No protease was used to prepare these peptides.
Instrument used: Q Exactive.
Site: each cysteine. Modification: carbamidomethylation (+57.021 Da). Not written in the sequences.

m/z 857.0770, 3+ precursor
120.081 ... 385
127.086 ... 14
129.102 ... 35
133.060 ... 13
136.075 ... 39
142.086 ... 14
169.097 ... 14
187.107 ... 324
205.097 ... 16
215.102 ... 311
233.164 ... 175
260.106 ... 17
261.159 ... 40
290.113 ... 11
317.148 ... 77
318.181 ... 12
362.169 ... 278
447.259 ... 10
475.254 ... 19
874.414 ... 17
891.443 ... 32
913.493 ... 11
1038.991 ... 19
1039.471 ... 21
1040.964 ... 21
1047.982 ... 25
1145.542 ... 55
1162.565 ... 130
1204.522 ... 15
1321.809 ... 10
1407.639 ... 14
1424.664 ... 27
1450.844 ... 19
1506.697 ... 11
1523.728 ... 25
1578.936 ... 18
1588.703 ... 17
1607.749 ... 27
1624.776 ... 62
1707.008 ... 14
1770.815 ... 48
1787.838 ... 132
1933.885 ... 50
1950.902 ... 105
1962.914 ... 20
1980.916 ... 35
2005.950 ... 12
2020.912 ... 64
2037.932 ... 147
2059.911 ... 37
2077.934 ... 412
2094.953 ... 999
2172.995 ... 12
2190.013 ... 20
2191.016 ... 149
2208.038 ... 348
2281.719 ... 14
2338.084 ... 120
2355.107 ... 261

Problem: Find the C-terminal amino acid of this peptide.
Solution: Asparagine [N].

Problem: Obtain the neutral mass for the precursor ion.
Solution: The value is 2568.209 Da, the product of (m/z − 1.00728) and 3.

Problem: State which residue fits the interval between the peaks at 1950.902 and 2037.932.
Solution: They sit 87.030 apart, and that matches serine (S) (residue mass 87.032).

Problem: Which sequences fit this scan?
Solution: DVFIGSYYTVFDRDNNRVGFAN (confidence 99%)

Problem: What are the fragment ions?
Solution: imm. F 120.081, y1 133.060, imm. Y 136.075, a2 187.107, internal GF 205.097, b2 215.102, internal FI-CO 233.164, internal FI 261.159, internal FIG 318.181, b3 362.169, a4 447.259, b4 475.254, y8-NH3 874.414, y8 891.443, y18-NH3^2 1039.471, y18^2 1047.982, b10 1145.542, y10 1162.565, b12 1407.639, y12 1424.664, y13-NH3 1506.697, y13 1523.728, y14-NH3 1607.749, y14 1624.776, y15-NH3 1770.815, y15 1787.838, y16-NH3 1933.885, y16 1950.902, y17-NH3 2020.912, y17 2037.932, y18-NH3 2077.934, y18 2094.953, y19-H2O 2190.013, y19-NH3 2191.016, y19 2208.038, y20-NH3 2338.084, y20 2355.107

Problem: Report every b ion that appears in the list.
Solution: b2, b3, b4, b10 and b12.